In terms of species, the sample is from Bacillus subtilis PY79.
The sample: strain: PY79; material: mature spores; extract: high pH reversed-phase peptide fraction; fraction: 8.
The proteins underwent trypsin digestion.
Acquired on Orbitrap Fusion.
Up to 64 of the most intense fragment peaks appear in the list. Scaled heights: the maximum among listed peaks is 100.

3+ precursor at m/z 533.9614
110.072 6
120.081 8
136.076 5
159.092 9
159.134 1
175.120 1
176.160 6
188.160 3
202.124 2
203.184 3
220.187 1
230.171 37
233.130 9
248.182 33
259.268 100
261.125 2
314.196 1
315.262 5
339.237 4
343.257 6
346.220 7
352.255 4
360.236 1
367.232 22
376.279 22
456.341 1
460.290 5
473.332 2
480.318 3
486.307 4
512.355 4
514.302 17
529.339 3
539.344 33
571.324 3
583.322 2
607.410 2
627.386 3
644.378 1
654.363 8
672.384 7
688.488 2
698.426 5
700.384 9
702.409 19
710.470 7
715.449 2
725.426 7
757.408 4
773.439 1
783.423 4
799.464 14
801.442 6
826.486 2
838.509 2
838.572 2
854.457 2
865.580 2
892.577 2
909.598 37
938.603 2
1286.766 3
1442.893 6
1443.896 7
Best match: [+229.1629]-HFWTPYYK[+229.1629] [very strong, 99%]
Modified residues: a TMT 6/10/11-plex tag on the N-terminus and a TMT 6/10/11-plex tag on K8 | Chemical formula: C75[13C]8H112N14[15N]2O16 | Calculated monoisotopic mass: 1598.8651 Da | Explained intensity: 40% | Protein match: Carboxypeptidase 1 (ypwA, P50848) | Residues: 310-317 | Species: Bacillus subtilis | Order not shown by the fragments: none
Explained peaks:
m/z 110.072: imm H
m/z 120.081: imm F
m/z 136.076: imm Y
m/z 159.092: imm W
m/z 230.171: tag ion
m/z 339.237: a1
m/z 367.232: b1
m/z 376.279: y1
m/z 486.307: a2
m/z 514.302: b2
m/z 539.344: y2
m/z 672.384: a3
m/z 700.384: b3
m/z 702.409: y3
m/z 783.423: b4-18
m/z 799.464: y4